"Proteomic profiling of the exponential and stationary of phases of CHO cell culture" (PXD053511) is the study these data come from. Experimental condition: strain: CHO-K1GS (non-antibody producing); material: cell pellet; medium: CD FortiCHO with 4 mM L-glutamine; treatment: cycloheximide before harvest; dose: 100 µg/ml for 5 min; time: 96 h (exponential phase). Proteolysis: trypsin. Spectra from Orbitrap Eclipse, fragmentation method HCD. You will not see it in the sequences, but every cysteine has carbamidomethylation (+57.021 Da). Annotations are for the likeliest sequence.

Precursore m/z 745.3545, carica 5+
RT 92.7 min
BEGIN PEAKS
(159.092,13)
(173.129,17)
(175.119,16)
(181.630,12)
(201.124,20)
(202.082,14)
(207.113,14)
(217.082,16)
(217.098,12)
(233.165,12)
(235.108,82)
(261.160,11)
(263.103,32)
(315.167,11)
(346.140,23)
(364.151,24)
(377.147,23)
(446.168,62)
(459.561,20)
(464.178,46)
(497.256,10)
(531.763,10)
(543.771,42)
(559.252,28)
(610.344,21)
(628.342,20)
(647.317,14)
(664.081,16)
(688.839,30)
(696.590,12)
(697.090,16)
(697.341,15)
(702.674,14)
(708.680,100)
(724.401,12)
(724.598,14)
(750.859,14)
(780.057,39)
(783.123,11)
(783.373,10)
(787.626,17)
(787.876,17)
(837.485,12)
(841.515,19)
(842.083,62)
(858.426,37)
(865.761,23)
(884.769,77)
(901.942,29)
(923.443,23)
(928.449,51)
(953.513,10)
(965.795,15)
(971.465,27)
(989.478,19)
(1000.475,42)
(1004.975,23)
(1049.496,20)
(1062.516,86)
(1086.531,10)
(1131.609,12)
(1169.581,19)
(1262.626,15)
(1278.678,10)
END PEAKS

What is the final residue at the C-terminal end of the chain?
R, that is, arginine.

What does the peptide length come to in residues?
34 residues in total.

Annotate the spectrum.
159.092 [immonium W]; 173.129 [internal SI-CO]; 175.119 [y1]; 201.124 [internal SI]; 202.082 [internal NS]; 217.082 [internal SE]; 233.165 [internal IF-CO]; 235.108 [a2]; 261.160 [internal IF]; 263.103 [b2]; 315.167 [internal NSI]; 346.140 [internal FSE-H2O]; 364.151 [internal FSE]; 377.147 [b3]; 446.168 [b4-H2O]; 459.561 [y13^3+]; 464.178 [b4]; 497.256 [y14^3+]; 559.252 [b5-H2O]; 647.317 [y18^3+]; 688.839 [y13^2+]; 708.680 [y20^3+]; 780.057 [y22^3+]; 842.083 [y23^3+]; 858.426 [y16^2+]; 865.761 [y24^3+]; 884.769 [y25^3+]; 901.942 [y17^2+]; 928.449 [y26^3+]; 971.465 [y27^3+]; 1000.475 [y28^3+]; 1004.975 [y19-H2O^2+]; 1049.496 [y29^3+]; 1062.516 [y20^2+]; 1169.581 [y22^2+]; 1262.626 [y23^2+]

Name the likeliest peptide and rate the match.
{"DFNSIFSEMGAWTLPSHSPELPGHGSETPGERPR": "very high"}

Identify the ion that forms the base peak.
m/z 708.680 is labelled y20^3+, which refers to the last 20 residues (PSHSPELPGHGSETPGERPR), charge 3+.

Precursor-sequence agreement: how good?
m/z calculated: 745.3517. Resulting error: +3.8 ppm.

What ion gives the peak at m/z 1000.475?
The peak at m/z 1000.475 comes from y28^3+, that is, the last 28 residues (SEMGAWTLPSHSPELPGHGSETPGERPR), charge 3+.

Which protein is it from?
HCLS1-associated protein X-1 (Hax1, A0A3L7IGC1), residues 85 to 118.